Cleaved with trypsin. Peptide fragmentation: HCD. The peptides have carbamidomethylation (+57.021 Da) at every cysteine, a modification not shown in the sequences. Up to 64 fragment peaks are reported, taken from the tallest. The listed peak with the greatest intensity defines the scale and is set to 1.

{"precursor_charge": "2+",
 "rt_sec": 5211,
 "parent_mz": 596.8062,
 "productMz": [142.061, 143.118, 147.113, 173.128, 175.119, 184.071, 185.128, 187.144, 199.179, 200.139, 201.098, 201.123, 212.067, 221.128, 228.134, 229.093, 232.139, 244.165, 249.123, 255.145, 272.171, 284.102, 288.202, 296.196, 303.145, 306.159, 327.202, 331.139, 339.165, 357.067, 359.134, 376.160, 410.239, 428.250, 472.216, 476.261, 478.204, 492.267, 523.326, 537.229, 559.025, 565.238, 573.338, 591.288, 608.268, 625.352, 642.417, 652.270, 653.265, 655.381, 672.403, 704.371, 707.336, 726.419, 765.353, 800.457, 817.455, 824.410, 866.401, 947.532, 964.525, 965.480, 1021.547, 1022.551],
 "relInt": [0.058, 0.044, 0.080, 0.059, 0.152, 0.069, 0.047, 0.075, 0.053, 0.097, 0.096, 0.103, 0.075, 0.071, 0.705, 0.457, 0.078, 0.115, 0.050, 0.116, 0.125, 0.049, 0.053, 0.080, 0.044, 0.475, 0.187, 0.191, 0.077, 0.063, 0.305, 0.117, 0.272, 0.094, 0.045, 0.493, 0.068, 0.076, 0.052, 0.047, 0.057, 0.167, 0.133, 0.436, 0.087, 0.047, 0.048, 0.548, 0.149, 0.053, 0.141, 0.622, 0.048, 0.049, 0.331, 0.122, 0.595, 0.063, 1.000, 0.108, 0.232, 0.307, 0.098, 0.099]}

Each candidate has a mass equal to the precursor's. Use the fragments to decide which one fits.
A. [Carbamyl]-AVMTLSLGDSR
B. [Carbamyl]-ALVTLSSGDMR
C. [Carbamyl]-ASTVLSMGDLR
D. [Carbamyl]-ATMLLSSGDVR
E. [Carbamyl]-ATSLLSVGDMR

Which one? B, [Carbamyl]-ALVTLSSGDMR. Count the b and y ions that match: 1 for A, 10 for B, 3 for C, 1 for D and 3 for E.

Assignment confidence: 0.99
Peak identities:
- 866.401: y8
- 228.134: b2
- 652.270: y6
- 306.159: y2
- 765.353: y7
- 410.239: b4-H2O
- 327.202: b3
- 565.238: y5
- 175.119: y1
- 201.123: internal VT
- 200.139: a2
- 428.250: b4
- 478.204: y4
- 173.128: internal VT-CO
- 523.326: b5-H2O